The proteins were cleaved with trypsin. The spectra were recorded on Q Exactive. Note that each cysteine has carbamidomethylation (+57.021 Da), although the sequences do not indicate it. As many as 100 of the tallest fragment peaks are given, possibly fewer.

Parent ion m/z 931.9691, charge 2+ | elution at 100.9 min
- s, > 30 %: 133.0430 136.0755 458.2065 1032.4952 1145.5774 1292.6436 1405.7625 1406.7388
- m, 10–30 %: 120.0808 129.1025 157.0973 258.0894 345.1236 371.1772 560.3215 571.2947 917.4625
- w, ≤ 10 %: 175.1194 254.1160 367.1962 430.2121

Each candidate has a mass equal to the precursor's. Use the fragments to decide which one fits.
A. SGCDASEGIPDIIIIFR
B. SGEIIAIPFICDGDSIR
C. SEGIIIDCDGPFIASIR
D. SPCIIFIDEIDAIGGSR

It is D, SPCIIFIDEIDAIGGSR.

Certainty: confident
Marked peaks:
imm. F: 120.0808
imm. C(cam): 133.0430
a2: 157.0973
y1: 175.1194
internal PC: 258.0894
b3: 345.1236
internal PCI: 371.1772
a4: 430.2121
b4: 458.2065
y6: 560.3215
b5: 571.2947
y9: 917.4625
y10: 1032.4952
y11: 1145.5774
y12: 1292.6436